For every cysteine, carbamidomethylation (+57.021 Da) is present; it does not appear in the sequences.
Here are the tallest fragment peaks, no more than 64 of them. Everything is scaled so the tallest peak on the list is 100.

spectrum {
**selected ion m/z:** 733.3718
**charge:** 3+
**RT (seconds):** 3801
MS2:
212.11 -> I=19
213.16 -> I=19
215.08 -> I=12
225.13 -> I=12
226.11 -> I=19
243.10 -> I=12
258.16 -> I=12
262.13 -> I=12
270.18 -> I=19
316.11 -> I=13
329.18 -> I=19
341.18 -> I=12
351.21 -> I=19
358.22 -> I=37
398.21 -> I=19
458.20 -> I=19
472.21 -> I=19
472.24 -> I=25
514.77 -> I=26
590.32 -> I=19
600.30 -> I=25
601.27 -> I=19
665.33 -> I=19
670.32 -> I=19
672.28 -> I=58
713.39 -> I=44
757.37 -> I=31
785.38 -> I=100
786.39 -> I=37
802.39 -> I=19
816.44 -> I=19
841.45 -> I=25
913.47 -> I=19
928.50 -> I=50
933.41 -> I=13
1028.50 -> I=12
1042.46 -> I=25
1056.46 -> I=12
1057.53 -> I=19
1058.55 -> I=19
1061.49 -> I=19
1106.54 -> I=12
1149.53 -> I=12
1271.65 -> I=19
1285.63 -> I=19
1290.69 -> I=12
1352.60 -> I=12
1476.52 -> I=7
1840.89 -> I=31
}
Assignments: y3-NH3 341.18 | b5 601.27 | b12-H2O^2 670.32 | b6 672.28 | y6 713.39 | b7 785.38 | y7 841.45 | b8 913.47 | y8 928.50 | b9 1028.50 | y9 1057.53 | y11 1285.63 | b16 1840.89
Peptide call: DRAEEAIKDLESQIQNPNK - confident, 99%
Chemical formula: C91H152N28O35 | Mass error: -1.8 ppm | Intensity explained: 39% | Precursor neutral mass: 2197.094 Da | Residues whose order the peaks leave open: D1-E5, I14-N16, P17-K19

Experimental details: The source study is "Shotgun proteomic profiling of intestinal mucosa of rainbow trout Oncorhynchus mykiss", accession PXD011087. Derived from Oncorhynchus mykiss. Sample conditions: material: posterior intestinal mucosa; treatment: mock exposure (sterile tryptic soya broth); time: 3 days post exposure; extract: FASP tryptic digest. Peptides were generated by digestion with trypsin. Measured on TripleTOF 5600.